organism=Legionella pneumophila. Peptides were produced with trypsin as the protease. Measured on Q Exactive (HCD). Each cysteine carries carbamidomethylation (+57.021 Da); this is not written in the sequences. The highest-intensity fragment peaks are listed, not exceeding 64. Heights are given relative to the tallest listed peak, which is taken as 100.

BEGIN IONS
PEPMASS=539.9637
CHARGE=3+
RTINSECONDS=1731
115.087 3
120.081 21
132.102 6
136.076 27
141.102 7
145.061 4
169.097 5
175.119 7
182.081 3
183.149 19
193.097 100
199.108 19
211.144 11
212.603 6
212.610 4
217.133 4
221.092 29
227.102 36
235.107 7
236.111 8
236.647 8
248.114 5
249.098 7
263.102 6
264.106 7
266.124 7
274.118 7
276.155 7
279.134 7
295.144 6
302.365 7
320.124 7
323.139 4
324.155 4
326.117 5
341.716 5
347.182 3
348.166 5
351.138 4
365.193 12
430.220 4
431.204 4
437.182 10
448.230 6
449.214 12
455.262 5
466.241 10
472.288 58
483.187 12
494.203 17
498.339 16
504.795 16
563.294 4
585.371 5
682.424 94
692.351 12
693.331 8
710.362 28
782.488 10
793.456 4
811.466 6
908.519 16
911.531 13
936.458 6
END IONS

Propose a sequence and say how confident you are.
QHVTPFPEPLPVTR
Conf.: secure, 99%
Lower-ranked matches: none in contention

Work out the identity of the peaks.
175.12 (y1), 472.29 (y4), 236.65 (y4^2), 585.37 (y5), 682.42 (y6), 341.72 (y6^2), 811.47 (y7), 908.52 (y8), 266.12 (b2), 365.19 (b3), 466.24 (b4), 563.29 (b5), 710.36 (b6), 936.46 (b8), 455.26 (y4-17), 793.46 (y7-18), 248.11 (b2-18), 249.10 (b2-17), 347.18 (b3-18), 348.17 (b3-17), 448.23 (b4-18), 449.21 (b4-17), 692.35 (b6-18), 693.33 (b6-17), 183.15 (internal PL-28), 199.11 (internal TP), 211.14 (internal PL), 227.10 (internal PE), 324.16 (internal PEP), 120.08 (immonium F)

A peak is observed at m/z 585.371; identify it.
The identity of the m/z 585.371 peak is y5: the last 5 residues (LPVTR), charge 1+.

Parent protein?
Putative copper efflux ATPase (copA2, Q8RNQ3), residues 430 to 443.